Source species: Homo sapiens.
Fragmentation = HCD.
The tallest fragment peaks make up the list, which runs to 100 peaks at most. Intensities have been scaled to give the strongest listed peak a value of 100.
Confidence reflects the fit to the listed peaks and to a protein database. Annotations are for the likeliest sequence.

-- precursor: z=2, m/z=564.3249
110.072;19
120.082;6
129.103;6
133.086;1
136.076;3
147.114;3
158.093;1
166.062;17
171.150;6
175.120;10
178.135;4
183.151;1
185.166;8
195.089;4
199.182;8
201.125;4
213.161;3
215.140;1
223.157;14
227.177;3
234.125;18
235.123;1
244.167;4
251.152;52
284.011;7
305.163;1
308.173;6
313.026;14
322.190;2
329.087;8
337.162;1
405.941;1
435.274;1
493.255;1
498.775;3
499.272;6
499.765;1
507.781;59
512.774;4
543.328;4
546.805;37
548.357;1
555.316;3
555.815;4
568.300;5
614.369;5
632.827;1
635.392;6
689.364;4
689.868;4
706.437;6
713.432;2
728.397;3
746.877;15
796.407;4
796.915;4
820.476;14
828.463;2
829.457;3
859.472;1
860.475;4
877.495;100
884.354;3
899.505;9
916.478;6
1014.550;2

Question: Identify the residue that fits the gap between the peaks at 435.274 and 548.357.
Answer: That is a gap of 113.083, so it matches leucine or isoleucine (L/I) (residue mass 113.084).

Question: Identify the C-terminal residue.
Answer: Arginine (R)

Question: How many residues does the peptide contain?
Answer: It has 10 residues.

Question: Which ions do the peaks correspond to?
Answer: 175.12 -> y1 +R, 322.19 -> y2 +F, 435.27 -> y3 +L, 548.36 -> y4 +L, 635.39 -> y5 +S, 820.48 -> y7 +NA, 877.50 -> y8 +G, 1014.55 -> y9 +H, 507.78 -> y9²⁺, 251.15 -> b2 +LH, 308.17 -> b3 +G, 493.26 -> b5 +NA, 158.09 -> y1-NH3, 305.16 -> y2-NH3, 860.48 -> y8-NH3, 498.78 -> y9-H2O²⁺, 499.27 -> y9-NH3²⁺, 223.16 -> a2, 555.32 -> parent-H2O²⁺, 555.82 -> parent-NH3²⁺, 195.09 -> internal HG, 199.18 -> internal LL-CO, 201.13 -> internal SL, 227.18 -> internal LL, 110.07 -> immonium H, 120.08 -> immonium F

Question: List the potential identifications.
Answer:
#1 LHGNASLLFR (0.99)

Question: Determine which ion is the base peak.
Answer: mz=877.495; ion=y8; description=the last 8 residues (GNASLLFR), charge 1+

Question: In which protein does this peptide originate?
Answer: Breast cancer anti-estrogen resistance protein 1 (BCAR1, P56945), residues 597 to 606.

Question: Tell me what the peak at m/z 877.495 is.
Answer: The ion y8 gives the peak at m/z 877.495; it corresponds to the last 8 residues (GNASLLFR), charge 1+.